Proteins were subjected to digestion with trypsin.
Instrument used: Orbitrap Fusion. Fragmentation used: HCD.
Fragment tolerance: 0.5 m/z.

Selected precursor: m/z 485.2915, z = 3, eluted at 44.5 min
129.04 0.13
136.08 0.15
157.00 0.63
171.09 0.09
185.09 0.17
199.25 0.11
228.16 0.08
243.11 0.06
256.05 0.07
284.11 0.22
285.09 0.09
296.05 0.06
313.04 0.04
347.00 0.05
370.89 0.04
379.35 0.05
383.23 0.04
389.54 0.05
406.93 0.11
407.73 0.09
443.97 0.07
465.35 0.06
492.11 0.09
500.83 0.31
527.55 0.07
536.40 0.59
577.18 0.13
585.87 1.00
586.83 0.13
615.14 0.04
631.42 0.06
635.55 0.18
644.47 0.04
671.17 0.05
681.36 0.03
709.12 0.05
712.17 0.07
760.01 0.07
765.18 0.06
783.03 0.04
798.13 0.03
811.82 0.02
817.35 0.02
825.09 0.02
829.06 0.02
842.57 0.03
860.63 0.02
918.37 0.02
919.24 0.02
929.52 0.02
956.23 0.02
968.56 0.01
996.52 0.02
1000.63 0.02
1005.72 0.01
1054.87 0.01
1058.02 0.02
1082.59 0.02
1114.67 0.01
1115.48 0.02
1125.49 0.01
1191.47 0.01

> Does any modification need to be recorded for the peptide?
Yes. What should be reported: acetylation on the N-terminus.

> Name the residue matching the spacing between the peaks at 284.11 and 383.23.
The distance between the peaks is 99.12, which fits the residue mass of valine (V), 99.07.

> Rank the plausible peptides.
(ac)-AAVVAATALKGRGAR, probability 0.99

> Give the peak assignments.
644.47 [y6+] | 379.35 [y7++] | 929.52 [y9+] | 465.35 [y9++] | 1000.63 [y10+] | 500.83 [y10++] | 536.40 [y11++] | 585.87 [y12++] | 635.55 [y13++] | 671.17 [y14++] | 185.09 [b2+] | 284.11 [b3+] | 383.23 [b4+] | 228.16 [y2-H2O+] | 631.42 [b14-H2O++] | 157.00 [a2+] | 256.05 [a3+] | 492.11 [y10-H2O++ or y10-NH3++] | 577.18 [y12-H2O++ or y12-NH3++]

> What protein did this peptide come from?
Probable thioesterase PNKD (Pnkd, Q69ZP3), residues 2 to 16.

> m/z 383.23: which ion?
Ion b4+ is the peak at m/z 383.23: the first 4 residues (AAVV), charge 1+.